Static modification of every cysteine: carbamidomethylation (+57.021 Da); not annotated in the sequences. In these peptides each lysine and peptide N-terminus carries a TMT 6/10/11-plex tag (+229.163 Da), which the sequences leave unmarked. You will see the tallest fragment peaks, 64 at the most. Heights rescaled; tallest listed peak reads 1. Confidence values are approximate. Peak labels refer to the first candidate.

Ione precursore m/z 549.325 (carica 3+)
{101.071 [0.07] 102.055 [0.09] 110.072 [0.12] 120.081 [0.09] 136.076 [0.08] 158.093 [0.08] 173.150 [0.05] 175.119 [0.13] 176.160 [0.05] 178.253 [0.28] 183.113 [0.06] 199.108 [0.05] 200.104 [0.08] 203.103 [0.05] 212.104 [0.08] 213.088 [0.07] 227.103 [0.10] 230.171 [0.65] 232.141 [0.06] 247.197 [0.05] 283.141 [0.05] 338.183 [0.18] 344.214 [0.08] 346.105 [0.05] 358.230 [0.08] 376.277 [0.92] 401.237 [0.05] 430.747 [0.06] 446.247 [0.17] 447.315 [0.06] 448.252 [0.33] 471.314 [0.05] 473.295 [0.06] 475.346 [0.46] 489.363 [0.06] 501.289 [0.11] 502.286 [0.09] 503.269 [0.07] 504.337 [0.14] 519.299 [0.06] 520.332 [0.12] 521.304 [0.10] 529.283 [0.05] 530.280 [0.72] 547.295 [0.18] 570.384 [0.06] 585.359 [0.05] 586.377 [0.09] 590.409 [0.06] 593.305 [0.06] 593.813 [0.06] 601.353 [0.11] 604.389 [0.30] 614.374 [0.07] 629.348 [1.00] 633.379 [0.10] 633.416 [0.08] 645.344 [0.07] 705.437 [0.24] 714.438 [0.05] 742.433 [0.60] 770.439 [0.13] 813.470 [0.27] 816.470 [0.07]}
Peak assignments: y1 (376.277), y2 (475.346), y3 (604.389), y4 (705.437), b1 (344.214), b2 (401.237), b3 (530.280), b4 (629.348), b5 (742.433), b6 (813.470), y3-H2O (586.377), y5-NH3 (816.470), a3 (502.286), a4 (601.353), a5 (714.438), AQ internal (200.104), imm(Q) (101.071), imm(E) (102.055), cleaved tag (230.171)
What it could be:
#1 NGEVLAQTEVK	confident
Share of listed intensity explained: 59%; Bonds covered: 10 of 10; Protein's organism: Desulfitobacterium hafniense; Measured neutral mass: 1644.953 Da

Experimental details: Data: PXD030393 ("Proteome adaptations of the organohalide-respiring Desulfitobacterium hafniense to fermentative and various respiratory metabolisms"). This sample is of Desulfitobacterium hafniense DCB-2 origin. Recorded for this sample: strain: DCB-2; material: cells; extract: OFF-Gel peptide fraction; fraction: 02. The protein sample was treated with trypsin for digestion. Instrument and fragmentation method: Orbitrap Fusion Lumos, HCD.